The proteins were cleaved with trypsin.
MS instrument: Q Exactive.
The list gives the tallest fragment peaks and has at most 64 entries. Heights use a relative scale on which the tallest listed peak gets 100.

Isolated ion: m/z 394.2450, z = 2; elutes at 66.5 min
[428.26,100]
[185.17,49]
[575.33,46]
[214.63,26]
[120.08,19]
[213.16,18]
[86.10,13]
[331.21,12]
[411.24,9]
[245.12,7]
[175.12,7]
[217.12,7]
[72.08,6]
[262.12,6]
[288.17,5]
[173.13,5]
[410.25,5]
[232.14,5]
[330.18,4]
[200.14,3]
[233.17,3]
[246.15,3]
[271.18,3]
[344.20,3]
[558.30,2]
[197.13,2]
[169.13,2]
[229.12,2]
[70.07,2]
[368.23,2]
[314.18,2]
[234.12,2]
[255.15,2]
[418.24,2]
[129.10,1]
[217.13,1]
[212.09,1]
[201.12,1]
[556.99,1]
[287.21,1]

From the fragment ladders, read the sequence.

The neutral mass of the precursor (m/z 394.2450, 2+) is 786.475 Da.

y series read C-terminus first; origin at water plus a proton (19.018):
y1 175.12: +156.10 = R
y2 232.14: +57.02 = G
y3 331.21: +99.07 = V
y4 428.26: +97.05 = P
y5 575.33: +147.07 = F
Going from the last y ion to the whole peptide (MH+): 212.15 = maybe L/I + V; order not shown

From these steps alone: <gap 212.15>FPVGR.

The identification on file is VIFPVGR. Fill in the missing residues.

212.15 Da is VI, whose residues add up to 212.152.
Total: 786.475 Da calculated, 786.475 Da from the precursor.

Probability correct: 99%
Identified fragments: 175.12 is y1 +R | 232.14 is y2 +G | 331.21 is y3 +V | 428.26 is y4 +P | 214.63 is y4++ | 575.33 is y5 +F | 288.17 is y5++ | 213.16 is b2 +VI | 314.18 is y3-NH3 | 410.25 is y4-H2O | 411.24 is y4-NH3 | 558.30 is y5-NH3 | 185.17 is a2 | 169.13 is int. PV-CO | 197.13 is int. PV | 344.20 is int. FPV | 70.07 is imm. P | 72.08 is imm. V | 86.10 is imm. L/I | 120.08 is imm. F